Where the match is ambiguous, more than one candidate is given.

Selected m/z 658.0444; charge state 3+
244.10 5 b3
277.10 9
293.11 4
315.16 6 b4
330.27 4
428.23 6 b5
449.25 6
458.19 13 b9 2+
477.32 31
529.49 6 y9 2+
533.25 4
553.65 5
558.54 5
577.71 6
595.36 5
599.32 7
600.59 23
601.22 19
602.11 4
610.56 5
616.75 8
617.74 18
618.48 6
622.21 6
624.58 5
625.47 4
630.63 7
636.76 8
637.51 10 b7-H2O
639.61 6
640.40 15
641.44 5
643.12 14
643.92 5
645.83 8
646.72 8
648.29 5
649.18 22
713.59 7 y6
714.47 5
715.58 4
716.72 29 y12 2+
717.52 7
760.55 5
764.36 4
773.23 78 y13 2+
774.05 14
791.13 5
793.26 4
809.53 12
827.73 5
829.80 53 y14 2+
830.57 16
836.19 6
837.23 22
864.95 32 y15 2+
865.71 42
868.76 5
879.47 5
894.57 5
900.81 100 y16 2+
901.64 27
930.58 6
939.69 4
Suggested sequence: TAAAILNM(ox)LSEKPEVLKK, 98%
Modified residues: oxidation on M8
Chemical formula: C87H154N22O27S
Theoretical neutral mass: 1971.1074 Da
Backbone bonds with an ion: 7 of 17
Observed mass: 1971.111 Da
Order taken from the database: T1-A2, N7-L9, S10-K12, P13-K18

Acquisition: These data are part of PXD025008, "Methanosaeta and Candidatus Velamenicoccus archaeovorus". Sample details: run type: fraction series; organism: Methanosaeta and Candidatus Velamenicoccus archaeovorus (enrichment culture); material: cells; medium: methanogenic medium with limonene as carbon source; fraction: gel slice 10. The digest was prepared with trypsin. Fragment spectra were generated by CID and measured on LTQ Orbitrap Velos. Fragment tolerance: 0.5 m/z.